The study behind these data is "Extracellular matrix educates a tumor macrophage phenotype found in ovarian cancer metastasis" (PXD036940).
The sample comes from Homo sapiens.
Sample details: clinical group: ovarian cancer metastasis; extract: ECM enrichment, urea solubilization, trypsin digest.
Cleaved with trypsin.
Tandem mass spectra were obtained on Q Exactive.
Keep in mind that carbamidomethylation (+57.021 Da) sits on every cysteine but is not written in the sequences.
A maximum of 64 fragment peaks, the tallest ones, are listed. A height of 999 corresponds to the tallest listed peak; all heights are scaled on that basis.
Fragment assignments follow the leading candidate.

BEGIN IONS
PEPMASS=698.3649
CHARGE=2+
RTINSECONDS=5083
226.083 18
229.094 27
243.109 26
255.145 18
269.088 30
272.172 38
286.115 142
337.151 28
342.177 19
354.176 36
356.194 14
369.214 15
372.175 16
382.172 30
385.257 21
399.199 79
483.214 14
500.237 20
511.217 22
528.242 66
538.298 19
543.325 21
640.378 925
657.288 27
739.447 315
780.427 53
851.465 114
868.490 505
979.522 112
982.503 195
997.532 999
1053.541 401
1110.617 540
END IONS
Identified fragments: 272.172 (y2 +PR); 385.257 (y3 +L); 543.325 (y5 +SA); 640.378 (y6 +P); 739.447 (y7 +V); 868.490 (y8 +E); 997.532 (y9 +E); 1110.617 (y10 +L); 286.115 (b2 +(+43.01)-NQ); 399.199 (b3 +L); 528.242 (b4 +E); 657.288 (b5 +E); 255.145 (y2-NH3); 851.465 (y8-NH3); 979.522 (y9-H2O); 269.088 (b2-NH3); 382.172 (b3-NH3); 511.217 (b4-NH3); 369.214 (internal PSAL); 372.175 (internal LEE); 500.237 (internal QLEE)
Candidates, best first:
- (+43.01)-NQLEEVPSALPR (confidence 50%)
Neutral mass: 1394.715 Da